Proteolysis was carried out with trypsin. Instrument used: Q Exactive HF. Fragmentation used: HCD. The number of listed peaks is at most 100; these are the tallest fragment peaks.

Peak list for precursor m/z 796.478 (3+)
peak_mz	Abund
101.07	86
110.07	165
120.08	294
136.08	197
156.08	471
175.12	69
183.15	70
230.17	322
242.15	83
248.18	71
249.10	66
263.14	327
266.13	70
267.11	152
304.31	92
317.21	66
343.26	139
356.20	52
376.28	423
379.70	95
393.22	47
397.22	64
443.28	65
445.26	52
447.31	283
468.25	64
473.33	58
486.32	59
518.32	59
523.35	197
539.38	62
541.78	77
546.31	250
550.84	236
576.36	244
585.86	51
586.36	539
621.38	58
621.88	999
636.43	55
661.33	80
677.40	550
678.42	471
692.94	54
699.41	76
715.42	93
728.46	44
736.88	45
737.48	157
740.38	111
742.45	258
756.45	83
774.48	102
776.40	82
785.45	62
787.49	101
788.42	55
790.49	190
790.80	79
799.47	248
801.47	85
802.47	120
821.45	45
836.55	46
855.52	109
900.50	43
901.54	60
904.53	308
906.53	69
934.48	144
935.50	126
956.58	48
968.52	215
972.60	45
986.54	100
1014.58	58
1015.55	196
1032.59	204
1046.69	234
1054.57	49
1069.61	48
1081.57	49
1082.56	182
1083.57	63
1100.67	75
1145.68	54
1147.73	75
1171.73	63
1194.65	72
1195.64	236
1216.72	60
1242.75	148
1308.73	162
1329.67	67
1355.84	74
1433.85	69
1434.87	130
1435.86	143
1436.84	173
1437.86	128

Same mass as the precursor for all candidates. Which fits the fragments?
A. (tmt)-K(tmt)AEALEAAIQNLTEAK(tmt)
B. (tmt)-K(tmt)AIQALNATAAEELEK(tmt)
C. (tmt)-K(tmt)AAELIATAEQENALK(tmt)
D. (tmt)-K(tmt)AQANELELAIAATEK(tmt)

Answer A: (tmt)-K(tmt)AEALEAAIQNLTEAK(tmt). Count the b and y ions that match: 21 for A, 1 for B, 2 for C and 2 for D.

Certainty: 99%
Annotated peaks: 621.88 is b8++ | 677.40 is y4+ | 586.36 is b7++ | 678.42 is b9++ | 376.28 is y1+ | 230.17 is intact tag | 904.53 is y6+ | 447.31 is y2+ | 742.45 is b10++ | 799.47 is b11++ | 576.36 is y3+ | 550.84 is b6++ | 1032.59 is y7+ | 790.49 is y5+ | 1242.75 is b8+ | 101.07 is imm Q | 242.15 is internal-IQ | 790.80 is precursor-NH3+++ | 1100.67 is b6+ | 1355.84 is b9+ | 906.53 is b13++ | 1171.73 is b7+ | 1216.72 is y9+ | 486.32 is b5++ | 1014.58 is y7-H2O+ | 1145.68 is y8+ | 356.20 is internal-IQN